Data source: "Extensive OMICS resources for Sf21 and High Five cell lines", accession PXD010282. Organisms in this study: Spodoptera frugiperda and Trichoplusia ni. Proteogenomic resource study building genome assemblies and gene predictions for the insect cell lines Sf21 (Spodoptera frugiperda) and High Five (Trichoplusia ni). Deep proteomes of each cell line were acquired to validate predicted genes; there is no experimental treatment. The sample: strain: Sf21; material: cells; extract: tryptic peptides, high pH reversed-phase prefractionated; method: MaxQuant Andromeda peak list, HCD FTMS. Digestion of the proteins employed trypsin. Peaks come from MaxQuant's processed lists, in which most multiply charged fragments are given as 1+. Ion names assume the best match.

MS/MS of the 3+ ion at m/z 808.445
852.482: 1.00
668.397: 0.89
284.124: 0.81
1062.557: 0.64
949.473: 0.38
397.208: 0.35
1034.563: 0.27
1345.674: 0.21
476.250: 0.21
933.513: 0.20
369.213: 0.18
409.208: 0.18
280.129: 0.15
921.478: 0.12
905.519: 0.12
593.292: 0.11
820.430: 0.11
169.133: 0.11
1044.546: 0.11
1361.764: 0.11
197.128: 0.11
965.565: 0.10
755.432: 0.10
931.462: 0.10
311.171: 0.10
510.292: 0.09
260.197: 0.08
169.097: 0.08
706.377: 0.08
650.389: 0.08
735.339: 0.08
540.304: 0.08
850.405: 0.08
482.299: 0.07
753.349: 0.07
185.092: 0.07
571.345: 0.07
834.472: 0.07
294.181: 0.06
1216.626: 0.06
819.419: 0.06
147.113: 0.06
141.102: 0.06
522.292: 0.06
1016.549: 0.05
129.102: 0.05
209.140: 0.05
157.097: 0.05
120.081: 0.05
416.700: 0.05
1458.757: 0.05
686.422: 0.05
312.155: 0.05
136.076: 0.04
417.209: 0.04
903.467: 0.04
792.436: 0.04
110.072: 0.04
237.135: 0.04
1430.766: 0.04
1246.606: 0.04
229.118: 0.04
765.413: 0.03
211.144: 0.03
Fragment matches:
147.113 y1
260.197 y2
571.345 y5
668.397 y6
755.432 y7
852.482 y8
965.565 y9
1361.764 y13
753.349 b7
850.405 b8
949.473 b9
1062.557 b10
1345.674 b13
1458.757 b14
129.102 y1-H2O
650.389 y6-H2O
369.213 y7-H2O 2+
834.472 y8-H2O
735.339 b7-H2O
416.700 b8-H2O 2+
931.462 b9-H2O
1044.546 b10-H2O
1016.549 b20-NH3 2+
921.478 a9
1034.563 a10
1430.766 a14
141.102 internal-PA-CO
157.097 internal-PS-CO
169.097 internal-PA
169.133 internal-PV-CO
185.092 internal-PS
197.128 internal-PV
211.144 internal-IP
229.118 internal-DL
284.124 internal-PAD
294.181 internal-PPV
312.155 internal-PVD
397.208 internal-IPAD
409.208 internal-PPVD
510.292 internal-PADLL
522.292 internal-PPVDL
593.292 internal-PSPPVD
Matches: {"EPRPESGPVIPADLLPSPPVDLK": "confident"}
Chemical formula: C110H179N27O34
Calculated monoisotopic mass: 2422.3108 Da
Explained intensity: 81%
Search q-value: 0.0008
Protein match: Histone-lysine N-methyltransferase EHMT1 isoform X1 (LOC118262757, A0A9R0DTV4)
Protein's organism: Spodoptera frugiperda
Measured neutral mass: 2422.313 Da
Order taken from the database: E1-G7, P11-D13, P19-D21